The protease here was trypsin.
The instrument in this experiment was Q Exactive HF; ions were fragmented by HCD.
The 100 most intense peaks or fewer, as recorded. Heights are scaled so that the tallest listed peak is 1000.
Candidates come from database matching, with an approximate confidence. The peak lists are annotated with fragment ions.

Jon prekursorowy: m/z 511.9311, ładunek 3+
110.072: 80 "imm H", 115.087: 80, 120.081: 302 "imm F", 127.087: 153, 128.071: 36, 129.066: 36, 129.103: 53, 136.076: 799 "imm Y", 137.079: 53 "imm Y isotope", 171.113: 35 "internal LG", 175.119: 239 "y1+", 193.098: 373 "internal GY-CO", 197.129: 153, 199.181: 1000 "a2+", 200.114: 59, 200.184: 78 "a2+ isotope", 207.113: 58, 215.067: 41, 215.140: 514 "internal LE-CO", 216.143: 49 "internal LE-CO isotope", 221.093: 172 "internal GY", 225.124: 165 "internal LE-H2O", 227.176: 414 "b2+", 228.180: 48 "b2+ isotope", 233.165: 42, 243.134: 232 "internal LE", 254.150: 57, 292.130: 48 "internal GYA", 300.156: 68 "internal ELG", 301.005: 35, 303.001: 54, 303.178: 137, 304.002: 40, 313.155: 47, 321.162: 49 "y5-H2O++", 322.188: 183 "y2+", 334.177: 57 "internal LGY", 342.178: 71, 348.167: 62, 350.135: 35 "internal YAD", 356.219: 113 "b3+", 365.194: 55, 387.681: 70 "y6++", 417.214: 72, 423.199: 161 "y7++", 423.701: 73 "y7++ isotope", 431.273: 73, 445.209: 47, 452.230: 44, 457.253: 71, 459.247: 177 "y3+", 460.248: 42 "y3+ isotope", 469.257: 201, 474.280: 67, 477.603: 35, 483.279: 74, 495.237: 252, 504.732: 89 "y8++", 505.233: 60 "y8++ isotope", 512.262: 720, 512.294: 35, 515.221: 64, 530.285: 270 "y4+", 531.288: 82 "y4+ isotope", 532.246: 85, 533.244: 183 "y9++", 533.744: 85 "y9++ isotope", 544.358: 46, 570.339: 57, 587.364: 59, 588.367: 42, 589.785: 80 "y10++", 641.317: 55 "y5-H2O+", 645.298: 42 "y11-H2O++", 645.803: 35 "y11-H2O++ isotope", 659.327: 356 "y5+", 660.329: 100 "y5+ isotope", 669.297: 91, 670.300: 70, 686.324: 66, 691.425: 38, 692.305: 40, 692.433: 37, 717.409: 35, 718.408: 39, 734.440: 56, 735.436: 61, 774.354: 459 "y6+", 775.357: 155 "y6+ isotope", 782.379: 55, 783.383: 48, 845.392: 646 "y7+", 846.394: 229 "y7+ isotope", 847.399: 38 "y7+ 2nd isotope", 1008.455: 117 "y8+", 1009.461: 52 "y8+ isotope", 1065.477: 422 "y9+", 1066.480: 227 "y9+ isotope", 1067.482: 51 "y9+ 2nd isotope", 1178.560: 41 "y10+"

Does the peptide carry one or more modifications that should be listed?
None.

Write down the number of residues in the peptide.
Its length is 13 residues.

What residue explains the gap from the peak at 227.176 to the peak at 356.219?
Gap 129.043: glutamate (E), residue mass 129.043.

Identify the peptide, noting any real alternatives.
* LLELGYADEAHFR, probability 99%

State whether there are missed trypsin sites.
Zero.